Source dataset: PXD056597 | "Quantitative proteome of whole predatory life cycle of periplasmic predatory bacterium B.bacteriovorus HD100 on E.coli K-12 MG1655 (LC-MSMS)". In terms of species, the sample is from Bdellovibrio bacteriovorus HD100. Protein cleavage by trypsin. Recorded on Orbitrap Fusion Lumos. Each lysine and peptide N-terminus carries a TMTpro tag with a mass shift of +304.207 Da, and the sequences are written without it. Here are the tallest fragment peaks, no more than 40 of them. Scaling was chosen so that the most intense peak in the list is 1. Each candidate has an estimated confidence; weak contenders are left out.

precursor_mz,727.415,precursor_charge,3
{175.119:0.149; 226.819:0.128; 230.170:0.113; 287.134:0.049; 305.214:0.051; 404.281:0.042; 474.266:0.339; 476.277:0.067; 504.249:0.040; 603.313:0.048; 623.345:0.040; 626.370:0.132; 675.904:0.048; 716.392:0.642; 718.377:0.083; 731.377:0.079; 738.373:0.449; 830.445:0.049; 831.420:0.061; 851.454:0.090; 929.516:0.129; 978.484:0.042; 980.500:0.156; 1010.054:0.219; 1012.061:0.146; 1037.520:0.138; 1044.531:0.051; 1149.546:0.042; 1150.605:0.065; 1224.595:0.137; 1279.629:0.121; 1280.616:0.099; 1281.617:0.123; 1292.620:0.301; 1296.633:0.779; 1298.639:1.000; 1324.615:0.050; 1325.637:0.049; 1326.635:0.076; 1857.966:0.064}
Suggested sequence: VNKWDVVGAVGNTGR - good
Mods: only the fixed ones | Bonds covered: 8 of 14 | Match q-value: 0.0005 | Neutral mass: 2179.223 Da | Order not shown by the fragments: N2-W4, G8-A9, G11-G14
Peak annotations:
175.119,y1
305.214,whole tag
404.281,b1
504.249,y5
603.313,y6
626.370,b5++
675.904,b6++
731.377,y8
830.445,y9
929.516,y10
1044.531,y11
Further peaks fit a co-eluting peptide: GNFDLEGLER, charge 2, m/z 727.38; its peaks: y4 474.266, b2 476.277, b3 623.345, y6 716.392, b4 738.373, y7 831.420, b5 851.454, y8 978.484, b6 980.500, b7 1037.520, b8 1150.605